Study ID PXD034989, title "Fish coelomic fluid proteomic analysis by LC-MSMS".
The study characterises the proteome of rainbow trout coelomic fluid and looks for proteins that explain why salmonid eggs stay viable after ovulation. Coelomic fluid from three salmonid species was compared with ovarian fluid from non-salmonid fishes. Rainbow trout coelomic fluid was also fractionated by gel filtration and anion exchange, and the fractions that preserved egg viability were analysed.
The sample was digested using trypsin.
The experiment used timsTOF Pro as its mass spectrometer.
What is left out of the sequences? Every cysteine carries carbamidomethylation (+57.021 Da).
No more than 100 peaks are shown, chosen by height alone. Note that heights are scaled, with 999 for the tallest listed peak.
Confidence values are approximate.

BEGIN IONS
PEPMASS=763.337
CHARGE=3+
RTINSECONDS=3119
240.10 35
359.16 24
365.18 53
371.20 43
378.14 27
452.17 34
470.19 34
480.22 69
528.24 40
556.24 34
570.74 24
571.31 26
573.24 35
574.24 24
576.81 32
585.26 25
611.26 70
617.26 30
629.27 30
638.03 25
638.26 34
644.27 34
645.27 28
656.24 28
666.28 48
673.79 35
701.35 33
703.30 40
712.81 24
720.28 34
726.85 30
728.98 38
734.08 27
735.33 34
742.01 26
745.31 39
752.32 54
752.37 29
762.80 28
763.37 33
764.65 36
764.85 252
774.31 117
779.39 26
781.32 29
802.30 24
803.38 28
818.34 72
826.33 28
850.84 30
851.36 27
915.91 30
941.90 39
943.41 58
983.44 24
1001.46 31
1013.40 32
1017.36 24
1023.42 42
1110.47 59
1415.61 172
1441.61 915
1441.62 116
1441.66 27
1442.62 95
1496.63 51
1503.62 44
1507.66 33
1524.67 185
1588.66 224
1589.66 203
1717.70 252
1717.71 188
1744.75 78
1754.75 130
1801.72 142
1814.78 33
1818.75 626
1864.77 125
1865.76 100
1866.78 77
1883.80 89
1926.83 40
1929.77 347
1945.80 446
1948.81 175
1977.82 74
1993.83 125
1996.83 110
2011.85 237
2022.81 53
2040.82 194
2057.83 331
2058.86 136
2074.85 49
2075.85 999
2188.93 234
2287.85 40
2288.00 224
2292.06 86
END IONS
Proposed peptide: VLEQTEM(ox)PSFHAQYMDSMK, probability 99%
PTMs: oxidation on M7; Chemical formula: C98H150N24O33S3; Bond coverage: 11 of 18; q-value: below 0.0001; Neutral mass: 2286.989 Da
Ion assignments:
ion	m/z
y3	365.18
TEM(ox) internal	378.14
b5	571.31
y5	611.26
y10²⁺	629.27
parent-CH4SO³⁺	742.01
y6	774.31
y14-NH3²⁺	850.84
y9	1110.47
y12	1441.62
y12 isotope	1442.62
y13	1588.66
y13 isotope	1589.66
y14	1717.70
y15-CH4SO	1754.75
y15-NH3	1801.72
y15	1818.75
y16-NH3	1929.77
b17-NH3	1993.83
y17-CH4SO	2011.85
y17-H2O	2057.83
y17	2075.85
y18	2188.93
parent	2288.00